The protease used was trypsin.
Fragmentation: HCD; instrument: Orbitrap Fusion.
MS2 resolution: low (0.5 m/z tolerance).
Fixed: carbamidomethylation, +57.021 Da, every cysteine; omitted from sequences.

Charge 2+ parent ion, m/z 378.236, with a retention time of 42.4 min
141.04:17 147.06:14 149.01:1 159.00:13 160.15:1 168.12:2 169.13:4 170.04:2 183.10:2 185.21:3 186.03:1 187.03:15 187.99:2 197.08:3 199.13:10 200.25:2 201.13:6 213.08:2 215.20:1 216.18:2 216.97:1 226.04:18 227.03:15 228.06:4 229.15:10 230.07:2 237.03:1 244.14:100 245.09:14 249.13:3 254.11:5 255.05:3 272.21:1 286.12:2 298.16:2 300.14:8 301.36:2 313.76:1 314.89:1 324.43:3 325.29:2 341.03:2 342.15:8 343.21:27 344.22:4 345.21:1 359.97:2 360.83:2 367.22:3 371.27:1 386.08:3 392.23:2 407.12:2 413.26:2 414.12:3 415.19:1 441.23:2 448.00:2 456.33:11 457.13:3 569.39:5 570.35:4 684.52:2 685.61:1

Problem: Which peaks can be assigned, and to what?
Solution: y(1) (147.06), y(2) (244.14), y(3) (343.21), y(4) (456.33), y(4) 2+ (229.15), y(5) (569.39), y(6) (684.52), b(2) (187.03), b(3) (300.14), y(2)-H2O (226.04), b(2)-H2O (169.13), a(2) (159.00), y(4) iso1 (457.13)

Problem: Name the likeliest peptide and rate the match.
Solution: ADIIVPK (0.99)

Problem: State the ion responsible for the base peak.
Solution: m/z: 244.14 | Ion: y(2) | Description: the last 2 residues (PK), charge 1+

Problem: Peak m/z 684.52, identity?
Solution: m/z 684.52 is identified as y(6), representing the last 6 residues (DIIVPK), charge 1+.

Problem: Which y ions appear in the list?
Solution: y1, y2, y3, y4, y5 and y6.

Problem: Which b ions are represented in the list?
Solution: b2 and b3.